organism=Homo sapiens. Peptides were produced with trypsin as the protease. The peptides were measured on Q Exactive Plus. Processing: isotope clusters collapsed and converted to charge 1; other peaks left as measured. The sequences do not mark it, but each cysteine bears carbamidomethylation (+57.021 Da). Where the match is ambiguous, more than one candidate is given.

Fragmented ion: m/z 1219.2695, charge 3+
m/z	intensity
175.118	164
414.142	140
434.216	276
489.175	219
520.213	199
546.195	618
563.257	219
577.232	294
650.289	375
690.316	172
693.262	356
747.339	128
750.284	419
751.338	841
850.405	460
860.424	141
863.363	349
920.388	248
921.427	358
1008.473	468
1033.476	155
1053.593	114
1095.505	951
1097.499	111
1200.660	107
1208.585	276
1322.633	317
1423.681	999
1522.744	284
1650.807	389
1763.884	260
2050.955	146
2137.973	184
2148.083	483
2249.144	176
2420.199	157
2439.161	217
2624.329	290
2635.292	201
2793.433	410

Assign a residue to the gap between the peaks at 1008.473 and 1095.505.
Gap: 87.032 | Match: serine (S) | Residue mass: 87.032

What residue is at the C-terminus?
R, arginine.

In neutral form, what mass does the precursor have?
By the relation M = (m/z − 1.00728) × 3, M is 3654.787 Da.

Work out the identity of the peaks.
175.118 → y1
434.216 → y3
563.257 → y4
650.289 → y5
751.338 → y6
850.405 → y7
1008.473 → y9
1095.505 → y10
1208.585 → y11
1322.633 → y12
1423.681 → y13
1522.744 → y14
1650.807 → y15
1763.884 → y16
2148.083 → y20
2249.144 → y21
2793.433 → y27
489.175 → b5
546.195 → b6
693.262 → b7
750.284 → b8
863.363 → b9
920.388 → b10
1033.476 → b11
414.142 → b4-H2O

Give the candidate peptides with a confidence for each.
  (ac)-MNSGGGFGLGLGFGLTPTSVIQVTNLSSAVTSEQMR (0.99)

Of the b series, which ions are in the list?
b5, b6, b7, b8, b9, b10 and b11.

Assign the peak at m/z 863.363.
What appears at m/z 863.363 is b9, namely the first 9 residues (MNSGGGFGL), charge 1+.